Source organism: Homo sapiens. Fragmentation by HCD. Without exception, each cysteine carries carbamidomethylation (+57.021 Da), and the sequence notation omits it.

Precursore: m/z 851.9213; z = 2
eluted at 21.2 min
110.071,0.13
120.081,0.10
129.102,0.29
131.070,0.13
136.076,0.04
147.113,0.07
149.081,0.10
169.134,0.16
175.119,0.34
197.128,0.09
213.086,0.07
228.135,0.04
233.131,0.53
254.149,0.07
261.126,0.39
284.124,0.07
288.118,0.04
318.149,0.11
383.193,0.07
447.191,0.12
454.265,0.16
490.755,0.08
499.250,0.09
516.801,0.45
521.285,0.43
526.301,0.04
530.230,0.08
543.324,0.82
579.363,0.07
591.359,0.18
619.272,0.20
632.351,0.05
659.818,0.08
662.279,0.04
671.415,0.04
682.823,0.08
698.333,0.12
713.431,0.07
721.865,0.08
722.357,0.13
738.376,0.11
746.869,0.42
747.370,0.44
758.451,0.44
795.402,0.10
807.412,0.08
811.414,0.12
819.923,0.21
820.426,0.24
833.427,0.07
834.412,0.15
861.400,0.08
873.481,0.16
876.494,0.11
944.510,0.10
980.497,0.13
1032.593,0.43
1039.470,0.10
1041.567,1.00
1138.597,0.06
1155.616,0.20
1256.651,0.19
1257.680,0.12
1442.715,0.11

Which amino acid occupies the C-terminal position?
That is arginine (R).

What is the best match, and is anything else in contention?
M(ox)LGETNPADSKPGTIR
Confidence: very high, 99%

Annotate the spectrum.
175.119 y(1), 197.128 b(2)-CH4SO, 233.131 a(2), 254.149 b(3)-CH4SO, 261.126 b(2), 284.124 internal PAD, 288.118 internal GET, 318.149 b(3), 383.193 b(4)-CH4SO, 447.191 b(4), 499.250 internal PADSK, 521.285 y(10)^2+, 526.301 y(5)-NH3, 530.230 b(5)-H2O, 543.324 y(5), 662.279 b(6), 671.415 y(6), 721.865 y(14)^2+, 758.451 y(7), 819.923 p-CH4SO^2+, 820.426 p-CH4SO^2+ isotope, 873.481 y(8), 944.510 y(9), 1041.567 y(10), 1138.597 y(11)-NH3, 1155.616 y(11), 1256.651 y(12), 1442.715 y(14)

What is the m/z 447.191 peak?
m/z 447.191 corresponds to b(4), i.e. the first 4 residues (MLGE), charge 1+.